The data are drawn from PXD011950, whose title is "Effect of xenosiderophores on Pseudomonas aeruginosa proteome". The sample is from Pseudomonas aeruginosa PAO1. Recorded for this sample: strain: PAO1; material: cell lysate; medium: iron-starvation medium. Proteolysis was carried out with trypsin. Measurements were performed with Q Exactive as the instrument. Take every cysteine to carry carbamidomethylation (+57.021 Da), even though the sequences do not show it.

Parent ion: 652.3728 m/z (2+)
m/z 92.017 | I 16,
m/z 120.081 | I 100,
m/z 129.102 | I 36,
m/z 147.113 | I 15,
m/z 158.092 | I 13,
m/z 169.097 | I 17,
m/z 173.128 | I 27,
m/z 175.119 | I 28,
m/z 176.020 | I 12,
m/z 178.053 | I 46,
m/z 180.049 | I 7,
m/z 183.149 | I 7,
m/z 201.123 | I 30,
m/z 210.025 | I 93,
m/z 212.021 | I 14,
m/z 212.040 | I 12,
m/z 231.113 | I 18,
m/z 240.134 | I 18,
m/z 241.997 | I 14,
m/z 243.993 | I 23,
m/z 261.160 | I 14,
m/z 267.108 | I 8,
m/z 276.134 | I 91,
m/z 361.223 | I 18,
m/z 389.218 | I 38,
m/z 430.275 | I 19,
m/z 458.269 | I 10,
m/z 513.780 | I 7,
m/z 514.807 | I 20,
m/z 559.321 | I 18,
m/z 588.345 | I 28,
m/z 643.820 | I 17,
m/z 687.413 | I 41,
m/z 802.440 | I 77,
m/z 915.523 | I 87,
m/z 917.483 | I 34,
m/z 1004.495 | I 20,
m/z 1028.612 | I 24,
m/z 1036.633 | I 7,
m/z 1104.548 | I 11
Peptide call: GAFLIDKEGVVR
Posterior probability: 99%
Also possible: n/a
Modifications: none; Precursor mass error: +1.1 ppm; Bonds covered: 8 of 11; Residues whose order the peaks leave open: G1-A2, G9-V11
Interpreted peaks:
120.081 → immonium F
158.092 → y1-17
175.119 → y1
261.160 → int. FL
276.134 → b3
361.223 → a4
389.218 → b4
430.275 → y4
458.269 → y8^2
514.807 → y9^2
559.321 → y5
588.345 → y10^2
687.413 → y6
802.440 → y7
915.523 → y8
1028.612 → y9